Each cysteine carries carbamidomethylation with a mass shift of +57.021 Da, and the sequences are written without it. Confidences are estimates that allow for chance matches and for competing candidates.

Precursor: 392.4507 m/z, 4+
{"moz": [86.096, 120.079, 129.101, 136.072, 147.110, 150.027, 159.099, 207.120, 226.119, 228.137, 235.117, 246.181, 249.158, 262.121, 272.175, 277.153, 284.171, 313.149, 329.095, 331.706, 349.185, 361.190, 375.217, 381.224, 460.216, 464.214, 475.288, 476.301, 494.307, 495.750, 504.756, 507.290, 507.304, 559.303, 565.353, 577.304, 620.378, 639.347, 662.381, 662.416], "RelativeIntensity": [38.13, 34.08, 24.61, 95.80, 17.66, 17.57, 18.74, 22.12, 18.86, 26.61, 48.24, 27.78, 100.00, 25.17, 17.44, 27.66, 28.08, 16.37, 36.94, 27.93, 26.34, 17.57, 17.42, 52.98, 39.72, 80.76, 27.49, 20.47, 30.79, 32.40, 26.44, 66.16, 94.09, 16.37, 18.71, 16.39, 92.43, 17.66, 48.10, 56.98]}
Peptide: FSPAGVEGCPALPHK
How sure: very high, 99%
Modified residues: only the fixed ones
Theoretical neutral mass: 1565.7660 Da
Precursor error: +4.9 ppm
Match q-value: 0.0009
From protein: Alpha-aminoadipic semialdehyde synthase, mitochondrial (AASS, Q9UDR5)
Residues: 334-348
Taxon: Homo sapiens
Fragment matches: 86.096 Imm-L/I, 120.079 Imm-F, 129.101 y1-H2O, 226.119 int(PAG), 284.171 y2, 313.149 int(SPAG), 331.706 y6++, 381.224 y3, 460.216 b5, 476.301 y4-H2O, 494.307 y4, 495.750 y9-H2O++, 504.756 y9++, 565.353 y5

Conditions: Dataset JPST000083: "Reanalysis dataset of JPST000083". Species sampled: Homo sapiens. Recorded for this sample: strain: 414C2 induced pluripotent stem cell line; material: cells. Enzyme used for proteolysis: trypsin. The mass spectrometer used for acquisition was TripleTOF 5600.